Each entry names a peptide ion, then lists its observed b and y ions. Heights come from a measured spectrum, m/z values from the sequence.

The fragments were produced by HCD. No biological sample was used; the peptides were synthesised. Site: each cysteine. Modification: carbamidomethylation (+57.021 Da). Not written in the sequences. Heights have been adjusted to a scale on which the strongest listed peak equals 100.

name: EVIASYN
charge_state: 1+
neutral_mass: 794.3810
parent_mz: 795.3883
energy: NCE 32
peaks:
133.061 22 "y1"
229.118 100 "b2"
296.124 43 "y2"
342.202 64 "b3"
383.156 6 "y3"
413.239 22 "b4"
454.193 19 "y4"
500.271 10 "b5"
$$$$

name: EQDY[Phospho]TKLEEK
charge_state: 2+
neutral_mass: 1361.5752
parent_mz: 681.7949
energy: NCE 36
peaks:
147.113 90 "y1"
258.108 16 "b2"
276.155 94 "y2"
405.198 50 "y3"
495.731 26 "y7²⁺"
518.282 93 "y4"
553.244 32 "y8²⁺"
646.377 56 "y5"
747.425 73 "y6"
958.392 3 "b7"
990.454 37 "y7"
1105.481 100 "y8"
1216.477 7 "b9"
$$$$

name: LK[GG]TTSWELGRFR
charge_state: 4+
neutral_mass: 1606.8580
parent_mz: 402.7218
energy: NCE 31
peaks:
175.119 16 "y1"
268.159 6 "y4²⁺"
322.187 5 "y2"
324.701 42 "y5²⁺"
356.229 8 "b2"
389.222 77 "y6²⁺"
457.277 8 "b3"
482.262 93 "y7²⁺"
525.778 100 "y8²⁺"
535.310 3 "y4"
576.301 37 "y9²⁺"
626.825 40 "y10²⁺"
645.357 5 "b5"
648.394 5 "y5"
777.437 3 "y6"
$$$$

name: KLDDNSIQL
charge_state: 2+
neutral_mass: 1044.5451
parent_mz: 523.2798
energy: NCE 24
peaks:
132.102 75 "y1"
260.160 100 "y2"
337.161 10 "b6²⁺"
357.213 6 "b3"
393.703 13 "b7²⁺"
457.733 4 "b8²⁺"
472.240 4 "b4"
586.283 7 "b5"
673.315 80 "b6"
786.399 96 "b7"
914.458 25 "b8"
917.457 6 "y8"
$$$$

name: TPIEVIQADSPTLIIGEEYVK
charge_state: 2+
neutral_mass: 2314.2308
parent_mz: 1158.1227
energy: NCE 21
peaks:
540.303 50 "b5"
653.387 100 "b6"
724.351 100 "y6"
781.445 100 "b7"
837.435 50 "y7"
852.483 50 "b8"
967.509 50 "b9"
1054.542 50 "b10"
1261.704 50 "y11"
1534.800 100 "y14"
1662.859 50 "y15"
$$$$

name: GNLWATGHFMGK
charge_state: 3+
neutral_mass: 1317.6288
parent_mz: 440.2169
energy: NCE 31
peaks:
147.113 16 "y1"
172.072 100 "b2"
204.134 38 "y2"
285.156 10 "b3"
310.155 27 "y5²⁺"
335.175 21 "y3"
338.665 28 "y6²⁺"
389.189 52 "y7²⁺"
424.708 72 "y8²⁺"
471.235 1 "b4"
482.243 44 "y4"
517.747 16 "y9²⁺"
619.302 15 "y5"
676.324 49 "y6"
777.371 48 "y7"
848.408 50 "y8"
1034.488 4 "y9"
$$$$

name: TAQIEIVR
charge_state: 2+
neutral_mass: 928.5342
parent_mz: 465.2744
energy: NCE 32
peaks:
173.092 37 "b2"
175.119 53 "y1"
274.187 18 "y2"
301.151 14 "b3"
387.271 27 "y3"
516.314 65 "y4"
629.398 100 "y5"
757.457 79 "y6"
828.494 12 "y7"
$$$$

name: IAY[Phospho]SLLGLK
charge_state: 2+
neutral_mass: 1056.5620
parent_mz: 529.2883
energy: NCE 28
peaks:
147.113 10 "y1"
185.128 18 "b2"
260.197 3 "y2"
317.218 20 "y3"
428.158 6 "b3"
430.302 10 "y4"
472.746 20 "y8²⁺"
515.190 7 "b4"
543.386 5 "y5"
628.274 4 "b5"
630.419 12 "y6"
798.380 4 "b7"
873.448 64 "y7"
944.485 100 "y8"
$$$$

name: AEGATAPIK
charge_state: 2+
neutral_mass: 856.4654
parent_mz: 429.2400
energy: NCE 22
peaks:
147.113 4 "y1"
201.087 61 "b2"
258.108 8 "b3"
329.146 4 "b4"
357.250 10 "y3"
393.721 3 "y8²⁺"
428.287 6 "y4"
529.334 14 "y5"
600.372 5 "y6"
657.393 100 "y7"
786.436 3 "y8"
$$$$

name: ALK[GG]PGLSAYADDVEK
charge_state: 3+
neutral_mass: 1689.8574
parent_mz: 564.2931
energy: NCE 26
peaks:
147.113 5 "y1"
185.128 12 "b2"
276.155 5 "y2"
338.661 2 "y6²⁺"
347.716 4 "b6²⁺"
375.224 5 "y3"
391.232 10 "b7²⁺"
420.193 33 "y7²⁺"
426.751 7 "b8²⁺"
427.266 41 "b3"
455.711 4 "y8²⁺"
490.251 8 "y4"
508.282 4 "b9²⁺"
543.801 2 "b10²⁺"
581.341 6 "b5"
605.278 36 "y5"
632.806 40 "y12²⁺"
676.315 100 "y6"
694.425 27 "b6"
753.875 39 "y13²⁺"
781.457 15 "b7"
839.378 98 "y7"
852.494 33 "b8"
910.415 29 "y8"
997.447 18 "y9"
1015.557 2 "b9"
1167.553 2 "y11"
1264.606 1 "y12"
$$$$

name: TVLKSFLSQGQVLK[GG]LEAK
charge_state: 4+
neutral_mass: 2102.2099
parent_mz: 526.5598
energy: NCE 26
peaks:
147.113 6 "y1"
201.123 37 "b2"
218.150 15 "y2"
314.207 2 "b3"
347.193 5 "y3"
351.711 5 "y5²⁺"
395.247 4 "b7²⁺"
408.253 9 "y6²⁺"
438.763 2 "b8²⁺"
438.917 9 "y11³⁺"
457.787 4 "y7²⁺"
460.277 17 "y4"
502.792 2 "b9²⁺"
531.303 3 "b10²⁺"
550.327 15 "y9²⁺"
595.332 9 "b11²⁺"
597.344 9 "y15³⁺"
614.356 14 "y10²⁺"
629.363 18 "b16³⁺"
635.039 100 "y16³⁺"
644.867 5 "b12²⁺"
657.872 44 "y11²⁺"
668.061 8 "y17³⁺"
676.403 16 "b6"
702.414 34 "y5"
714.414 6 "y12²⁺"
787.949 3 "y13²⁺"
789.487 10 "b7"
815.499 31 "y6"
822.478 2 "b14²⁺"
831.465 21 "y14²⁺"
876.519 2 "b8"
895.512 4 "y15²⁺"
914.567 13 "y7"
1099.647 6 "y9"
1189.658 2 "b11"
$$$$

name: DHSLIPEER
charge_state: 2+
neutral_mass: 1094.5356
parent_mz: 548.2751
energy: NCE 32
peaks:
253.093 100 "b2"
304.162 2 "y2"
340.125 33 "b3"
453.209 6 "b4"
490.762 13 "y8²⁺"
530.257 19 "y4"
643.341 97 "y5"
756.425 34 "y6"
843.457 96 "y7"
$$$$